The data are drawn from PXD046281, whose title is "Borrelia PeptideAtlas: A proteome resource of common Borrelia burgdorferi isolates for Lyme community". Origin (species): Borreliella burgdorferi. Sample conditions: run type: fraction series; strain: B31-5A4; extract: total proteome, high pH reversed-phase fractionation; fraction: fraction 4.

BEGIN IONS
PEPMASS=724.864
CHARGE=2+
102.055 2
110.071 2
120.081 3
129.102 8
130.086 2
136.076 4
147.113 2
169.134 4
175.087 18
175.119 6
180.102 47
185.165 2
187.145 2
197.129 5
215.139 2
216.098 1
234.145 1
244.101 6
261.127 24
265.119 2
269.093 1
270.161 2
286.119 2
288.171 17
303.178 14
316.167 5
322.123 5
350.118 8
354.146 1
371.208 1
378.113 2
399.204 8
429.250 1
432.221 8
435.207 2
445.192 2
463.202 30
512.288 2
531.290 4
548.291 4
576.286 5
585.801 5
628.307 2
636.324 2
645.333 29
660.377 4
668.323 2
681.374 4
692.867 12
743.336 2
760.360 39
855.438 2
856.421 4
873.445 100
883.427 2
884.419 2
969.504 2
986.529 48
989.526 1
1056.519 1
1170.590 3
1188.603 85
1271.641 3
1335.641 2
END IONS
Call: IM[Oxidation]W[Oxidation]ILDNVEGAR
Assignment confidence: high
Theoretical neutral mass: 1447.7130 Da; Measured neutral mass: 1447.713 Da; Order not fixed by the main ion series: G10-A11
Fragment matches:
* 102.055 = immonium E
* 175.119 = y1
* 197.129 = b2-CH4SO
* 261.127 = b2
* 288.171 = internal-W[Oxidation]I-CO
* 303.178 = y3
* 316.167 = internal-W[Oxidation]I
* 322.123 = internal-M[Oxidation]W[Oxidation]-CO
* 350.118 = internal-M[Oxidation]W[Oxidation]
* 399.204 = b3-CH4SO
* 429.250 = internal-W[Oxidation]IL
* 432.221 = y4
* 435.207 = a3
* 445.192 = b3-H2O
* 463.202 = b3
* 512.288 = b4-CH4SO
* 531.290 = y5
* 548.291 = a4
* 576.286 = b4
* 585.801 = y10-H2O++
* 628.307 = y6-NH3
* 636.324 = y11-CH4SO++
* 645.333 = y6
* 668.323 = y11++
* 692.867 = parent-CH4SO++
* 743.336 = y7-NH3
* 760.360 = y7
* 855.438 = y8-H2O
* 856.421 = y8-NH3
* 873.445 = y8
* 969.504 = y9-NH3
* 986.529 = y9
* 1170.590 = y10-H2O
* 1188.603 = y10
* 1271.641 = y11-CH4SO
* 1335.641 = y11